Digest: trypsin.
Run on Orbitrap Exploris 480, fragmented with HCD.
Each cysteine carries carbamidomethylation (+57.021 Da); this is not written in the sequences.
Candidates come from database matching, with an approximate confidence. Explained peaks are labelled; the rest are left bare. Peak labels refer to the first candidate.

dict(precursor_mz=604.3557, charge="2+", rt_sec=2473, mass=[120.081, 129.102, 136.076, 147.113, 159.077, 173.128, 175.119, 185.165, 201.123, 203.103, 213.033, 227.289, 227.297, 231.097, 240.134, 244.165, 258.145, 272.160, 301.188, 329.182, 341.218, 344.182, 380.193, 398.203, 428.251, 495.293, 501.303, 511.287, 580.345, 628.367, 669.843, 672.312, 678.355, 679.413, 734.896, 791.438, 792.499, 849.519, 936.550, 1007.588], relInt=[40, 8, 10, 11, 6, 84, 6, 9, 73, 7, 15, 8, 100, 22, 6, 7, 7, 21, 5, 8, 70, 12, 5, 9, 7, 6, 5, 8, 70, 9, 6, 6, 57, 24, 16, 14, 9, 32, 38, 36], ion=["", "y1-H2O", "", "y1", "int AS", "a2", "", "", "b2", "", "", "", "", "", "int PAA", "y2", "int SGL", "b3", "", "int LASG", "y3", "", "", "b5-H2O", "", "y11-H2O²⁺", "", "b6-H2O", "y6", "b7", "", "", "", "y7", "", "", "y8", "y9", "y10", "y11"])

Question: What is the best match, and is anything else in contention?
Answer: SLASGLVPAAPPK [0.99]

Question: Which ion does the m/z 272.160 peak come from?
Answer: The signal at m/z 272.160 is annotated b3: the first 3 residues (SLA), charge 1+.

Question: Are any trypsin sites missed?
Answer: No site was missed.